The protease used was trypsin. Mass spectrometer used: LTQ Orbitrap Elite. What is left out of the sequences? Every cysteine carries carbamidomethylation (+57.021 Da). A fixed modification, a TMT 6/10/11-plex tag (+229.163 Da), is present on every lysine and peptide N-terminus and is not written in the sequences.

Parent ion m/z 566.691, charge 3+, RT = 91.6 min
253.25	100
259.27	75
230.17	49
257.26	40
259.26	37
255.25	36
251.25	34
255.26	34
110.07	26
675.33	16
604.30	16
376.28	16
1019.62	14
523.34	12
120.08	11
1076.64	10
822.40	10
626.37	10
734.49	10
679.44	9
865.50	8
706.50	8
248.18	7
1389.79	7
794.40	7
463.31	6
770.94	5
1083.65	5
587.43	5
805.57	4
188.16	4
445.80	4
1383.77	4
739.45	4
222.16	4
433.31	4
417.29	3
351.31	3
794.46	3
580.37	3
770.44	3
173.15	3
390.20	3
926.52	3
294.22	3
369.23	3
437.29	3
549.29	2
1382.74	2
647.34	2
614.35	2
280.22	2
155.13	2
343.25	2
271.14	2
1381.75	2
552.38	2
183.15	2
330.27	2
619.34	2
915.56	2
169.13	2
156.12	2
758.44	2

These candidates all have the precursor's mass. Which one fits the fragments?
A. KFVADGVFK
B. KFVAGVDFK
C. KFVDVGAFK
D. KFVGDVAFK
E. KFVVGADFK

The peptide is KFVADGVFK (A).

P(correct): 0.99
Matched peaks:
* 120.08 = immonium F
* 230.17 = cleaved tag
* 294.22 = b1^2
* 376.28 = y1
* 417.29 = b3^2
* 523.34 = y2
* 587.43 = b1
* 679.44 = y4
* 706.50 = a2
* 734.49 = b2
* 794.46 = y5
* 805.57 = a3
* 865.50 = y6
* 1019.62 = b5
* 1076.64 = b6